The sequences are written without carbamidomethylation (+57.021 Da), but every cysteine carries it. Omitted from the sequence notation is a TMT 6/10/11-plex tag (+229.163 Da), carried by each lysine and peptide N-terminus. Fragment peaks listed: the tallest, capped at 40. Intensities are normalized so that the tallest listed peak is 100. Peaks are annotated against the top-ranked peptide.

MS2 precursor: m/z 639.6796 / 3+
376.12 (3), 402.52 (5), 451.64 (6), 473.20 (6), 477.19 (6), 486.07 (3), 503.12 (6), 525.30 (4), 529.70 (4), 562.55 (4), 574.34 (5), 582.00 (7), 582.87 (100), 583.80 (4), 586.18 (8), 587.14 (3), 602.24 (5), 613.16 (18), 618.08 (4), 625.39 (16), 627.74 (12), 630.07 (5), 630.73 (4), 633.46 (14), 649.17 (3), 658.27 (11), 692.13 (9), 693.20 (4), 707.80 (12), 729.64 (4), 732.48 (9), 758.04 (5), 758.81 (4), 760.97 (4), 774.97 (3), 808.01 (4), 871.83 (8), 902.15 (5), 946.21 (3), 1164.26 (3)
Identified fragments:
- y4, 503.12
- y5, 602.24
- b4, 586.18
- b9 2+, 529.70
- b11 2+, 658.27
- b12 2+, 707.80
- b15 2+, 871.83
- b8-H2O 2+, 477.19
- b4 isotope, 587.14
Top hit: IDGAVQSASQEVTNLR (90%)
Formula: C77[13C]4H138N23[15N]O29
Precursor mass error: +0.2 ppm
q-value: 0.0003
Taxon: Mus musculus
Order not fixed by the main ion series: I1-A4, V5-S9, Q10-E11, T13-L15

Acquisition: The sample was taken from Mus musculus. The protease used was trypsin. The technique used to fragment the peptides was CID. MS2 resolution: low (0.5 m/z tolerance).